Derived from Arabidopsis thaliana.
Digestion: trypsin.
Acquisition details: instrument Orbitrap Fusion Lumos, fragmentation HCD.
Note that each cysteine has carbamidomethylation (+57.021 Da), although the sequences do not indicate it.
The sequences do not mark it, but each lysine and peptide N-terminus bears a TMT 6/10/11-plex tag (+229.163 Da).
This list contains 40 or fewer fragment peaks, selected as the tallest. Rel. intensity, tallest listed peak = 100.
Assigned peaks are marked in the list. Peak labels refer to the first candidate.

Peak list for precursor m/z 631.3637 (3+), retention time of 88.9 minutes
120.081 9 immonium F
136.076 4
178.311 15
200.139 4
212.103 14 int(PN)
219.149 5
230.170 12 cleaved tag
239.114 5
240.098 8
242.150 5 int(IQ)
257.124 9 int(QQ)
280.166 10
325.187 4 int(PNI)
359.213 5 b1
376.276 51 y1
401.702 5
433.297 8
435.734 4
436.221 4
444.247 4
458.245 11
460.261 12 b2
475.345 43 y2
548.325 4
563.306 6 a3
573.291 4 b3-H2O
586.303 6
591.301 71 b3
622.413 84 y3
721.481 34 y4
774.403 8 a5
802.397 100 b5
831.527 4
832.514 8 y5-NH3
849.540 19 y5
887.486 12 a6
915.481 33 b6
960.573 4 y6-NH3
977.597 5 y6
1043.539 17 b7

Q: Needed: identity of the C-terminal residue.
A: K = lysine.

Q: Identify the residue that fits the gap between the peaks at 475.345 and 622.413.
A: Observed difference: 147.068. Matching residue: phenylalanine (F). Residue mass: 147.068.

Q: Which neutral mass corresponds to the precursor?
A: In daltons, 1891.069, from (m/z − 1.00728) × 3.

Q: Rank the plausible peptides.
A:
#1 ETMPNIQQVFVK (prob. 0.99)

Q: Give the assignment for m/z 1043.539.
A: Peak at m/z 1043.539, assigned b7: the first 7 residues (ETMPNIQ), charge 1+.

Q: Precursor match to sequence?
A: The mass error is +2.6 ppm, as the calculated m/z is 631.3620.